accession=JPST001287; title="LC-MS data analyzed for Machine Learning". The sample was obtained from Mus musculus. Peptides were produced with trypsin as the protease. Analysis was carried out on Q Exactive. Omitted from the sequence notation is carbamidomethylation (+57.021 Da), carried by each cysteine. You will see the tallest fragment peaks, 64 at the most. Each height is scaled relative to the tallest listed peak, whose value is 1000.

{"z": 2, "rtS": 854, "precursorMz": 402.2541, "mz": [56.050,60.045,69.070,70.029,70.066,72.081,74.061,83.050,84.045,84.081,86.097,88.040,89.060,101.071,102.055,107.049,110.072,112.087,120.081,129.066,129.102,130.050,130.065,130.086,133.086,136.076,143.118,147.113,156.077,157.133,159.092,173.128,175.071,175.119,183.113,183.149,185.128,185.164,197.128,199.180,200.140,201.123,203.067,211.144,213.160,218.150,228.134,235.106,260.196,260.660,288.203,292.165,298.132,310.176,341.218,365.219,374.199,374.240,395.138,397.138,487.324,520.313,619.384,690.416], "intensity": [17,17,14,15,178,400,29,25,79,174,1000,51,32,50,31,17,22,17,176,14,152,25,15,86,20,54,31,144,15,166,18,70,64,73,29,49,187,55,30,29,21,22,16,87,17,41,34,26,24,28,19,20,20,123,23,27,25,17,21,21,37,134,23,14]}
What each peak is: 147.113: y1 +K, 310.176: y2 +Y, 690.416: y6, 213.160: b2 +LV, 129.102: y1-H2O, 130.086: y1-NH3, 292.165: y2-H2O, 185.164: a2, 157.133: internal LA-CO, 183.149: internal PL-CO, 185.128: internal LA, 197.128: internal VP, 211.144: internal PL, 235.106: internal AY, 70.066: immonium P, 72.081: immonium V, 84.081: immonium K-NH3, 86.097: immonium L/I, 136.076: immonium Y
Top candidate: LVPLAYK, speculative, 20%; alternatively LPGILYK, speculative, 20%; alternatively LPGLLYK, speculative, 20%